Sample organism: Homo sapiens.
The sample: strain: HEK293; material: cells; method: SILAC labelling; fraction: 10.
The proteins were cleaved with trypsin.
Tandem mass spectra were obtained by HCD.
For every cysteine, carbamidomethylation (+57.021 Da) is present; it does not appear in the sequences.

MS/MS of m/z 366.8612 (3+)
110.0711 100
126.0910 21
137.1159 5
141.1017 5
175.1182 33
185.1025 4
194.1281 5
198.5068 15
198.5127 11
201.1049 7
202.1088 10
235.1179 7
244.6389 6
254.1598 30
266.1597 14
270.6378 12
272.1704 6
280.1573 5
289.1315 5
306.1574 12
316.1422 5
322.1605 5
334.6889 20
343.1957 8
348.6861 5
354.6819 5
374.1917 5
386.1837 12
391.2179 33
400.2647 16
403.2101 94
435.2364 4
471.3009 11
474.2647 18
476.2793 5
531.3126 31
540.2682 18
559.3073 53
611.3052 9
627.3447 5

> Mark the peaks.
110.0711 immonium H, 403.2101 y3, 559.3073 b5, 391.2179 b3, 175.1182 y1, 531.3126 a5, 254.1598 b2, 540.2682 y4, 306.1574 y2, 386.1837 y3-NH3, 270.6378 y4++, 202.1088 y3++, 611.3052 y5, 235.1179 int. HP, 244.6389 b4++, 374.1917 b3-NH3, 280.1573 b5++, 348.6861 b6++, 354.6819 y6++, 289.1315 y2-NH3

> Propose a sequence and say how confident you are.
PRHPAHPMR, 99%

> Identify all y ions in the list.
y1, y2, y3, y4, y5 and y6.

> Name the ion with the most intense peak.
What appears at m/z 110.0711 is immonium H, namely the immonium ion of histidine.

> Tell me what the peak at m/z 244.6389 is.
m/z 244.6389 represents b4++, namely the first 4 residues (PRHP), charge 2+.